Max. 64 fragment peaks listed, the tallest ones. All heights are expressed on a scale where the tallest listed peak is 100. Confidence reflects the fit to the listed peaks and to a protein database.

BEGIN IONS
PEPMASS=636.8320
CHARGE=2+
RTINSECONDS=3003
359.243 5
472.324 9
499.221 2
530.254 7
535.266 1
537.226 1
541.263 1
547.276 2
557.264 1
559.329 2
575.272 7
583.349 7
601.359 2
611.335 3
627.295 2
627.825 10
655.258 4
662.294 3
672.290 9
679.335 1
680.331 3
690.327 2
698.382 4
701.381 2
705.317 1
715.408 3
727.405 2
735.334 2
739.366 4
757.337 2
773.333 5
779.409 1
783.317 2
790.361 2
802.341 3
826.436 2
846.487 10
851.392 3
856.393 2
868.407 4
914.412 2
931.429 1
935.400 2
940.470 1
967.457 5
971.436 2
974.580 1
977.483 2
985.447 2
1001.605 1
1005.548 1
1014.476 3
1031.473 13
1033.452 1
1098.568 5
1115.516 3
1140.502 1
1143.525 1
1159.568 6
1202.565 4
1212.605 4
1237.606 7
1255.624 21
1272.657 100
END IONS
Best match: MDPNTIIEALR - 85%; alternatively other - 15%
Modified residues: none
Calculated monoisotopic mass: 1271.6544 Da
Explained intensity: 14%
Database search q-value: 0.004
Protein: Importin-7 (IPO7, O95373)
Protein's organism: Homo sapiens
Precursor neutral mass: 1271.649 Da
Annotated peaks:
- y(3), 359.243
- y(5)-H2O, 583.349
- y(5), 601.359
- precursor-H2O++, 627.825
- b(6)-NH3, 655.258
- b(6), 672.290
- b(8), 914.412
- b(9)-H2O, 967.457
- b(9), 985.447

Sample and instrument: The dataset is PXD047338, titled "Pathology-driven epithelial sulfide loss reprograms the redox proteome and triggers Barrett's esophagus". Species of origin: Homo sapiens. Proteins were subjected to digestion with trypsin. The mass spectrometer was timsTOF Pro 2.